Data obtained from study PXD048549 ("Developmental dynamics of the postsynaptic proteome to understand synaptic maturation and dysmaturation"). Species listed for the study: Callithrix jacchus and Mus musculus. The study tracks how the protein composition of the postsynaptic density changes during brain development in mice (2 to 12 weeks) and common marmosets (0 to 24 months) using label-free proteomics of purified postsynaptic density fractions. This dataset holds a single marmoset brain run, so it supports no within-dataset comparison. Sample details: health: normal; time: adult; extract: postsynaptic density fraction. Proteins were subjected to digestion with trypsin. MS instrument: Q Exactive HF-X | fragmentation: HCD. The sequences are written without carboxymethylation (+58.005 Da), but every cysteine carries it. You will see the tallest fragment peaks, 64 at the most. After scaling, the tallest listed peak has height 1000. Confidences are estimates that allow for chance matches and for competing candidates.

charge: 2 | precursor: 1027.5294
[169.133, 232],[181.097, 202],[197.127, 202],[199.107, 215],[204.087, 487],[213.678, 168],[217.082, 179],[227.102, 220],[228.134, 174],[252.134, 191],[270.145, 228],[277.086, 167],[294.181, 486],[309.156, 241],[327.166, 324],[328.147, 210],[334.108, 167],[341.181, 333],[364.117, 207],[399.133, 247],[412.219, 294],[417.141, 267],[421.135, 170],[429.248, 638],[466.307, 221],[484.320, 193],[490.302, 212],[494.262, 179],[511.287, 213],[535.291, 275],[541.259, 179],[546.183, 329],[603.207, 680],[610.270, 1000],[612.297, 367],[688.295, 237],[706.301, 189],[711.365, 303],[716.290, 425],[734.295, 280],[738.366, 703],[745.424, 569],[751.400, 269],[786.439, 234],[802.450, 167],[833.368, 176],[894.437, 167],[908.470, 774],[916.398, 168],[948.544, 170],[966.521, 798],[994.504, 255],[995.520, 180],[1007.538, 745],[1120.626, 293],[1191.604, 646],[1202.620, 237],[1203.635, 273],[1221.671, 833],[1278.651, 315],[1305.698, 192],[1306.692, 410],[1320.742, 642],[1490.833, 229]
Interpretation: EASM(ox)EGIVTIVGLKPETTY (confidence 90%)
Mods: oxidation on M4
Molecular formula: C90H148N20O32S
Calculated monoisotopic mass: 2053.0289 Da
Share of listed intensity explained: 41%
Organism: Callithrix jacchus
Measured neutral mass: 2053.044 Da
Stretches of unproven order: E1-E5, G6-I7, G12-L13, P15-Y19
Fragment matches: 328.147 -> internal PET, 334.108 -> internal M(ox)EG, 364.117 -> internal SM(ox)E, 417.141 -> b4-H2O+, 421.135 -> internal SM(ox)EG, 546.183 -> b5-H2O+, 603.207 -> b6-H2O+, 610.270 -> y5+, 706.301 -> a7+, 716.290 -> b7-H2O+, 734.295 -> b7+, 738.366 -> y6+, 833.368 -> b8+, 908.470 -> y8+, 916.398 -> b9-H2O+, 995.520 -> precursor-CH4SO++, 1007.538 -> y9+, 1120.626 -> y10+, 1221.671 -> y11+, 1320.742 -> y12+, 1490.833 -> y14+